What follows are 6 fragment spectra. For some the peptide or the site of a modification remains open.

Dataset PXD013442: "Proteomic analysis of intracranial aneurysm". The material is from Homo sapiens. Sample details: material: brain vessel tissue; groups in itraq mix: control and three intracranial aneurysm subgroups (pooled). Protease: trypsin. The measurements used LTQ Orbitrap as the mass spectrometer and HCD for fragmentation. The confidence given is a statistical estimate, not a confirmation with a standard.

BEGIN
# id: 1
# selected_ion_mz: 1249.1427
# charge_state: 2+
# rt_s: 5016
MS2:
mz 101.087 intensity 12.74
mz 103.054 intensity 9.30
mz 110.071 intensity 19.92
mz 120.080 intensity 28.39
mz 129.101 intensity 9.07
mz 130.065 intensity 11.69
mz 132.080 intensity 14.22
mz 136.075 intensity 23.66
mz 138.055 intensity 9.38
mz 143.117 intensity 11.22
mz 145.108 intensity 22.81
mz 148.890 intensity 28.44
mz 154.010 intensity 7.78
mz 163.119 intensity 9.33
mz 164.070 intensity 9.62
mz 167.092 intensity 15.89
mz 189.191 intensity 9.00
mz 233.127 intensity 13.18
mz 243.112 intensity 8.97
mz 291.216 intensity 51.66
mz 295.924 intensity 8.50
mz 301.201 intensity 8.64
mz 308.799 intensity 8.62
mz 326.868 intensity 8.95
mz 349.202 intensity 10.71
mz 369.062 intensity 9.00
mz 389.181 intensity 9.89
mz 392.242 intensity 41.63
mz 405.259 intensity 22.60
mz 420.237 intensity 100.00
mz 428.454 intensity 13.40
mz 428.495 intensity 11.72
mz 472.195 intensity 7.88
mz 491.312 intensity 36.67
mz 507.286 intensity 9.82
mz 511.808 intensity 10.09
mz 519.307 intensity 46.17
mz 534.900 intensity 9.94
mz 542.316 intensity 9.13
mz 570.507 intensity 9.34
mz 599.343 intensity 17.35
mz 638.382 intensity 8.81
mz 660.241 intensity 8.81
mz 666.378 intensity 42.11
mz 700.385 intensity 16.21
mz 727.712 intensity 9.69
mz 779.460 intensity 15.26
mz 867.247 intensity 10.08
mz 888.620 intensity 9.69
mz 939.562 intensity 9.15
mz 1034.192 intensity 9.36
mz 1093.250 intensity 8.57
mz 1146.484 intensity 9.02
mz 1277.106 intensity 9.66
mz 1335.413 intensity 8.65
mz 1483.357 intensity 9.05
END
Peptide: (itraq4)-FGAVFLWDSGSSVGEITGHNK(itraq4) picked at isotope +1
Confidence: high
Calculated mass: 2495.2689 Da | Explained intensity: 53% | Cleavages seen: 10 of 20 | Source protein: WD repeat-containing protein 1 (WDR1, O75083)
Explained peaks: 291.216 [y1]; 405.259 [y2]; 542.316 [y3]; 599.343 [y4]; 700.385 [y5]; 349.202 [b2]; 420.237 [b3]; 519.307 [b4]; 666.378 [b5]; 779.460 [b6]; 392.242 [a3]; 491.312 [a4]; 638.382 [a5]; 110.071 [H immonium]; 120.080 [F immonium]; 145.108 [cleaved tag]

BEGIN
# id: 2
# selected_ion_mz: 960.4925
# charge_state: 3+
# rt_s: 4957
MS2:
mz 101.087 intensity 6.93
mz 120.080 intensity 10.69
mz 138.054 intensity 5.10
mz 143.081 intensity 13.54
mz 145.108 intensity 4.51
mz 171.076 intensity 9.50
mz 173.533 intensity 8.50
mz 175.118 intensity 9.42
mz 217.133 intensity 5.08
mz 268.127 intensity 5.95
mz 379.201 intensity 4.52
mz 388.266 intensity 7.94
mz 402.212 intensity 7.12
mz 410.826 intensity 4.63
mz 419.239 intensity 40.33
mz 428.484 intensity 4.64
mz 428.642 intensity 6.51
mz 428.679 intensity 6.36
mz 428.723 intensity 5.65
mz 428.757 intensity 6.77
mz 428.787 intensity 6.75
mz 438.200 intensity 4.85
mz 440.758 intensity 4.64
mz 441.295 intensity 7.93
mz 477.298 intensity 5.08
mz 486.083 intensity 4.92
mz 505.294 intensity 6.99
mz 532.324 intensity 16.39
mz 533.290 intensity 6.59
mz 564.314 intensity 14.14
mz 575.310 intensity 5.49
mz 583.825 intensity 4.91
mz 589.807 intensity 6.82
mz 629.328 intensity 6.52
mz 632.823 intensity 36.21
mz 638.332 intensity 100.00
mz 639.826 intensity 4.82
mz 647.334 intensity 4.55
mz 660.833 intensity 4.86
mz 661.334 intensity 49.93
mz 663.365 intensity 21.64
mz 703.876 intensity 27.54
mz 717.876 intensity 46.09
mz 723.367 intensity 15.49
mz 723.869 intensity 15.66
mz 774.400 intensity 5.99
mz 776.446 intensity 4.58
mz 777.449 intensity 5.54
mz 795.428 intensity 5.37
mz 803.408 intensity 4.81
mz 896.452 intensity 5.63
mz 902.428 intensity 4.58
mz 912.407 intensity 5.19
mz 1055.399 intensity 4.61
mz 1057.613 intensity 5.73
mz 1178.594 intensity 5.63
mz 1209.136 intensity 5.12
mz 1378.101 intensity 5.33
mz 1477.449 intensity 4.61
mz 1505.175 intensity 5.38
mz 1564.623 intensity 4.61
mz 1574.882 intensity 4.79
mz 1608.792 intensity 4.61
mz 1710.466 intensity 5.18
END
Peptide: (itraq4)-GPP(ox)GRP(ox)GLP(ox)GADGLP(ox)GPP(ox)GTMLMLPFR
Confidence: medium
Explained peaks: 175.118 [y1]; 419.239 [y3]; 532.324 [y4]; 663.365 [y5]; 776.446 [y6]; 589.807 [y10++]; 638.332 [y11++]; 723.367 [y13++]; 795.428 [b7]; 575.310 [b11++]; 632.823 [b12++]; 661.334 [b13++]; 717.876 [b14++]; 774.400 [b15++]; 402.212 [y3-NH3]; 629.328 [y11-H2O++]; 143.081 [int. P(ox)G-CO]; 171.076 [int. P(ox)G]; 268.127 [int. PP(ox)G]; 438.200 [int. P(ox)GPP(ox)G]; 120.080 [F immonium]; 145.108 [cleaved tag]; 723.869 [y13++ 13C]

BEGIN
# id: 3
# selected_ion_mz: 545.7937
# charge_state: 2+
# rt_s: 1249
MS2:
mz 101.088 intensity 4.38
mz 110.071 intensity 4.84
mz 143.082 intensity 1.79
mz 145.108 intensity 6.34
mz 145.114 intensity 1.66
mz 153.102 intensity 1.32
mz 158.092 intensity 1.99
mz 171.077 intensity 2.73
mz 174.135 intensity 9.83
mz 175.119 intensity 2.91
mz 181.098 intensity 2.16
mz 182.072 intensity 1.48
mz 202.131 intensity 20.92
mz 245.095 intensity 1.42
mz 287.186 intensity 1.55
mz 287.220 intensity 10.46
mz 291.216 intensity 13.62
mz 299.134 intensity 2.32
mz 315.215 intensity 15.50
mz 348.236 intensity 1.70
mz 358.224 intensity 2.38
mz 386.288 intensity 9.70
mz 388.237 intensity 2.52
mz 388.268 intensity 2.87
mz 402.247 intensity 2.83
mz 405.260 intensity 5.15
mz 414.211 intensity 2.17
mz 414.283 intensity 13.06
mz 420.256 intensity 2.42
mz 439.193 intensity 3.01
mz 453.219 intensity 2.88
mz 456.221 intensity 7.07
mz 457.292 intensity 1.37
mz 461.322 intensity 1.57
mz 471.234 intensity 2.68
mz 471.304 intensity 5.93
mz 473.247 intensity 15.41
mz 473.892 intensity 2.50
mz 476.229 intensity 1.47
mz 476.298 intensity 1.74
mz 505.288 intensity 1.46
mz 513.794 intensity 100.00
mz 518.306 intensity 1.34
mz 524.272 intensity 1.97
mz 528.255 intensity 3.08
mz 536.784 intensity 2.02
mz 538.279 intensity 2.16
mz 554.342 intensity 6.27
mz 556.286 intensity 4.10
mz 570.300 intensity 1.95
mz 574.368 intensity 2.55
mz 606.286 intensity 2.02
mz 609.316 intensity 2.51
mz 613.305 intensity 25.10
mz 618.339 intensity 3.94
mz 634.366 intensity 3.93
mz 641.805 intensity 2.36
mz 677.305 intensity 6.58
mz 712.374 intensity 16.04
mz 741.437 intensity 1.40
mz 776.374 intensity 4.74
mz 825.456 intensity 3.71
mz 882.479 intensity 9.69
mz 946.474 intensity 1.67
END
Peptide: (itraq4)-GIVGM(ox)P(ox)GQR
Confidence: medium
Explained peaks: 175.119 [y1]; 473.247 [y4]; 677.305 [y6]; 776.374 [y7]; 202.131 [b1]; 315.215 [b2]; 414.283 [b3]; 471.304 [b4]; 618.339 [b5]; 158.092 [y1-NH3]; 456.221 [y4-NH3]; 556.286 [y5-CH4SO]; 613.305 [y6-CH4SO]; 712.374 [y7-CH4SO]; 825.456 [y8-CH4SO]; 554.342 [b5-CH4SO]; 174.135 [a1]; 287.220 [a2]; 386.288 [a3]; 513.794 [precursor-CH4SO++]; 536.784 [precursor-H2O++]; 299.134 [int. P(ox)GQ]; 145.108 [cleaved tag]

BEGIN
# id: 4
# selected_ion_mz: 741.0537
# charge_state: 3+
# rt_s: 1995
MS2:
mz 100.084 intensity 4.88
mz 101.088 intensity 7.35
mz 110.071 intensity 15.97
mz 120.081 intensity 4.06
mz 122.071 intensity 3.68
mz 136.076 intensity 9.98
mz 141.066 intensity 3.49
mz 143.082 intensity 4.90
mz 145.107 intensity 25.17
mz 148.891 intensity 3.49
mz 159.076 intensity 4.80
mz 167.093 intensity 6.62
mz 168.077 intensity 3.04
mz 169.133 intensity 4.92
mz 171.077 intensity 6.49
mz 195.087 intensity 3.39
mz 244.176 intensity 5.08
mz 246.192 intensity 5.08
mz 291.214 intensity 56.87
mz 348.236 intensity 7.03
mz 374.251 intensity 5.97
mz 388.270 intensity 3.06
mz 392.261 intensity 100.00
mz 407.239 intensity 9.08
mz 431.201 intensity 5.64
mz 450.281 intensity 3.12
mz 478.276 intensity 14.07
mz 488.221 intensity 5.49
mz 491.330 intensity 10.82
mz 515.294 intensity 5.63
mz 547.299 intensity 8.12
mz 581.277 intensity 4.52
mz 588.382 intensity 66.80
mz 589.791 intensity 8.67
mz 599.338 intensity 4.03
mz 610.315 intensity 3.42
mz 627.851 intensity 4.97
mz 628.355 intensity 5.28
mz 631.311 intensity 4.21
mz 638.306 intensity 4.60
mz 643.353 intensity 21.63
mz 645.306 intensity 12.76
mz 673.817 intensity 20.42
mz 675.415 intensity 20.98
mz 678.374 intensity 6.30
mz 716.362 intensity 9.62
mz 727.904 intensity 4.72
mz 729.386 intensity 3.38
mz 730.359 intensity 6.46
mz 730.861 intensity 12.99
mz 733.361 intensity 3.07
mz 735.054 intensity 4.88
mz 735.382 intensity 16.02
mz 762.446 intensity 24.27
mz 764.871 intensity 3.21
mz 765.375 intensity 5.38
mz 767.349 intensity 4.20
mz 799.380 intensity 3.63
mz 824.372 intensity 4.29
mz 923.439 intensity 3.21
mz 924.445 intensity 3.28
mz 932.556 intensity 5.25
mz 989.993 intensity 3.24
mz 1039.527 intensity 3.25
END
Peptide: (itraq4)-VYAC(cam)EVTH(cam)QGLSSPVTK(itraq4)
Confidence: low
Runners-up: (itraq4)-VYAC(cam)E(cam)VTHQGLSSPVTK(itraq4) - very low
Too few site-determining ions to place the modification firmly.
Explained peaks for the leading candidate: 291.214 [y1]; 392.261 [y2]; 491.330 [y3]; 588.382 [y4]; 675.415 [y5]; 762.446 [y6]; 932.556 [y8]; 627.851 [y10++]; 678.374 [y11++]; 727.904 [y12++]; 244.176 [b1]; 407.239 [b2]; 478.276 [b3]; 638.306 [b4]; 767.349 [b5]; 581.277 [b8++]; 645.306 [b9++]; 673.817 [b10++]; 730.359 [b11++]; 374.251 [y2-H2O]; 764.871 [b12-H2O++]; 450.281 [a3]; 610.315 [a4]; 735.054 [precursor-H2O+++]; 735.382 [precursor-NH3+++]; 110.071 [H immonium]; 136.076 [Y immonium]; 145.107 [cleaved tag]; 628.355 [y10++ 13C]; 765.375 [b12-H2O++ 13C]

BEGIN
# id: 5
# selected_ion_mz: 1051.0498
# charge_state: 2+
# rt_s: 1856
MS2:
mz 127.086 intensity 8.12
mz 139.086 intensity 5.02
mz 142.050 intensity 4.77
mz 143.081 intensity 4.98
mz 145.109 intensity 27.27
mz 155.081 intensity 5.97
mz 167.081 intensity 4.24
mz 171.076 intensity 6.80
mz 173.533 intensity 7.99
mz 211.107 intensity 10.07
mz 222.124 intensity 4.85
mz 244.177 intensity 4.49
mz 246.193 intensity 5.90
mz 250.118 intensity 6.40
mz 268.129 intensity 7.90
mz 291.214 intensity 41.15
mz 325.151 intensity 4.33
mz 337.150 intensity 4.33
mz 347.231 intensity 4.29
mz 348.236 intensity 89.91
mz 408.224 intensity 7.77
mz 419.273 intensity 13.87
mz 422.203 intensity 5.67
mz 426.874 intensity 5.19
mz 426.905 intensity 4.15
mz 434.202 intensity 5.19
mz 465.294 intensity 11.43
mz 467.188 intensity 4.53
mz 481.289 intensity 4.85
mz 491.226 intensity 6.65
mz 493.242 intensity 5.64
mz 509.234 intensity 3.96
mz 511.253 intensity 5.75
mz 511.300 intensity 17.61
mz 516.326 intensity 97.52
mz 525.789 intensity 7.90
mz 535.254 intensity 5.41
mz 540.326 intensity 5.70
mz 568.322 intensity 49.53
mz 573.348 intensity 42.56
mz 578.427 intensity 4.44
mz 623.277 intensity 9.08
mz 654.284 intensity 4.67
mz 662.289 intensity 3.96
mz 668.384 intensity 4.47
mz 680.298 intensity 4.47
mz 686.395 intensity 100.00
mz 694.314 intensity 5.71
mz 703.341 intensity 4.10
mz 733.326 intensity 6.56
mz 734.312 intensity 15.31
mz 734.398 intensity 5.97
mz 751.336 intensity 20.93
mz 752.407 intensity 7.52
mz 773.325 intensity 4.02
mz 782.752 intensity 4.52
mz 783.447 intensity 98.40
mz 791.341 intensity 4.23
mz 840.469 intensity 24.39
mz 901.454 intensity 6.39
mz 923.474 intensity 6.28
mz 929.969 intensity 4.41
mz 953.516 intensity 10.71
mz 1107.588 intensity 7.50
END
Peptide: (itraq4)-VGPP(ox)GPSGNAGPP(ox)GPP(ox)GPAGK(itraq4)
Confidence: medium
Explained peaks: 291.214 [y1]; 348.236 [y2]; 419.273 [y3]; 516.326 [y4]; 573.348 [y5]; 686.395 [y6]; 783.447 [y7]; 840.469 [y8]; 953.516 [y9]; 525.789 [y10++]; 1107.588 [y11]; 244.177 [b1]; 511.300 [b4]; 568.322 [b5]; 752.407 [b7]; 923.474 [b9]; 734.398 [b7-H2O]; 540.326 [a5]; 127.086 [int. GP-CO]; 143.081 [int. P(ox)G-CO]; 155.081 [int. GP]; 171.076 [int. P(ox)G]; 211.107 [int. PP(ox)]; 268.129 [int. GPP(ox)]; 325.151 [int. GPP(ox)G]; 493.242 [int. PP(ox)GPAG]; 509.234 [int. PP(ox)GPSG]; 535.254 [int. PP(ox)GPP(ox)G]; 145.109 [cleaved tag]

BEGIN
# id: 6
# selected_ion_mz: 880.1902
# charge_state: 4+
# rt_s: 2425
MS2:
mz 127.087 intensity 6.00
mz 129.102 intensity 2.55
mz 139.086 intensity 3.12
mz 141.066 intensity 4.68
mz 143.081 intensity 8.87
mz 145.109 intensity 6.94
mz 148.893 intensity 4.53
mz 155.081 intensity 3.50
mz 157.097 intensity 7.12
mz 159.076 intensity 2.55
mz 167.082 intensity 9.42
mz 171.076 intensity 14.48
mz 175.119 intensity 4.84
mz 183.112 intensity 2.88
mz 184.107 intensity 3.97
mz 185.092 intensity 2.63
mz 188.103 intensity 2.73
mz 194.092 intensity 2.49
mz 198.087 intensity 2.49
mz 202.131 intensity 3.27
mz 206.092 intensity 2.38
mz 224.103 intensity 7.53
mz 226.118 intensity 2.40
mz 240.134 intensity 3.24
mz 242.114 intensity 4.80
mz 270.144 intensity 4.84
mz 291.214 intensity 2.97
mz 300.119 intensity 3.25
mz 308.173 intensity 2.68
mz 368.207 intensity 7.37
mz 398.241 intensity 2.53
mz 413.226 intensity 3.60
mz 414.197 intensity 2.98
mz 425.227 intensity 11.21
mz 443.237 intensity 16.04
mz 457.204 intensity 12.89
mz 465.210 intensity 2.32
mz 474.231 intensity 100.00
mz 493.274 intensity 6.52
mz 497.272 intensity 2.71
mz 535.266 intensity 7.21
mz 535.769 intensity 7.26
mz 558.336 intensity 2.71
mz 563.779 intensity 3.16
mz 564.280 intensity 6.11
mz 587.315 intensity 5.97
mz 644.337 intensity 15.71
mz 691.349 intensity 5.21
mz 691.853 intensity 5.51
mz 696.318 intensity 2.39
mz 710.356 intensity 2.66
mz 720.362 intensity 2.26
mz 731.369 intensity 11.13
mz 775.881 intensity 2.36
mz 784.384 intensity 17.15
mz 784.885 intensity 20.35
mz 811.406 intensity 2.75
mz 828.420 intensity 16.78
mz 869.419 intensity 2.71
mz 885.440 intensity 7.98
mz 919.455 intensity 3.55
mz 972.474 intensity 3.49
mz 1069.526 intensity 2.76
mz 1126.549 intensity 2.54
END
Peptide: (itraq4)-GPSGPP(ox)GP(ox)DGNK(itraq4)GEP(ox)GVVGAVGTAGPSGPSGLP(ox)GER
Confidence: very low
Explained peaks: 175.119 [y1]; 474.231 [y4]; 587.315 [y5]; 644.337 [y6]; 731.369 [y7]; 828.420 [y8]; 885.440 [y9]; 972.474 [y10]; 1069.526 [y11]; 535.266 [y11++]; 1126.549 [y12]; 563.779 [y12++]; 202.131 [b1]; 443.237 [b4]; 710.356 [b7]; 691.349 [b12++]; 784.384 [b14++]; 869.419 [b16++]; 457.204 [y4-NH3]; 368.207 [b3-H2O]; 425.227 [b4-H2O]; 127.087 [int. GP-CO]; 129.102 [int. GV-CO]; 141.066 [int. GT-H2O]; 143.081 [int. P(ox)G-CO]; 155.081 [int. GP]; 157.097 [int. GV]; 159.076 [int. GT]; 167.082 [int. PS-H2O]; 171.076 [int. P(ox)G]; 185.092 [int. PS]; 224.103 [int. PSG-H2O]; 226.118 [int. AGP]; 242.114 [int. PSG]; 270.144 [int. P(ox)GV]; 300.119 [int. GEP(ox)]; 497.272 [int. P(ox)GVVGA]; 145.109 [cleaved tag]; 535.769 [y11++ 13C]; 691.853 [b12++ 13C]; 784.885 [b14++ 13C]